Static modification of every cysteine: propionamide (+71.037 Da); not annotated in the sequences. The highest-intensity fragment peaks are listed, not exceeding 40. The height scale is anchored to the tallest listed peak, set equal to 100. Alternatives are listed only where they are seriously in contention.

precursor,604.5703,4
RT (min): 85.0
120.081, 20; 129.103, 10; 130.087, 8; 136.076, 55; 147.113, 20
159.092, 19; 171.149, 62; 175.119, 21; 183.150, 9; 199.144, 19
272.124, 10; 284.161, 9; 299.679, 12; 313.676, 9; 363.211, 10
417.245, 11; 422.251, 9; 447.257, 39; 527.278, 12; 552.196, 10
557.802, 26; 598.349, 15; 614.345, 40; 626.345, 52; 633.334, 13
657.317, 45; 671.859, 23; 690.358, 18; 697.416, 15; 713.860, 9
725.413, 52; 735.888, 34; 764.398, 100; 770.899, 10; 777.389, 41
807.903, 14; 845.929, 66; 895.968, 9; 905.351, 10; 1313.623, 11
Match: VRPCVVYGGADIGQQIRDLER
Match confidence: 99%
Alternative assignments: none found
Chemical formula: C103H171N33O32S; Precursor mass error: +1.3 ppm; Bonds covered: 11 of 20; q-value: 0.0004
Marked peaks: 136.076 is imm Y | 171.149 is int(VV-CO) | 175.119 is y1 | 199.144 is int(VV) | 313.676 is b5++ | 363.211 is b6++ | 417.245 is y3 | 527.278 is b4 | 557.802 is y9++ | 598.349 is a5 | 614.345 is y10++ | 626.345 is b5 | 671.859 is y11++ | 697.416 is a6 | 725.413 is b6 | 735.888 is y13++ | 764.398 is y14++ | 807.903 is b15++ | 845.929 is y15++

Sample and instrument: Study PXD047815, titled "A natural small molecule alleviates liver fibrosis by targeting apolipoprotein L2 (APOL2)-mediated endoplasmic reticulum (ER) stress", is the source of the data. Source species: Homo sapiens. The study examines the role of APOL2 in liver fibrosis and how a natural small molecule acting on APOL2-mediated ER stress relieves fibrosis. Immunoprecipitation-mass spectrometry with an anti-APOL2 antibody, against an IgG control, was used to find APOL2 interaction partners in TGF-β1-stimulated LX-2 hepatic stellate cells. The protease here was trypsin. Measured on Q Exactive (HCD).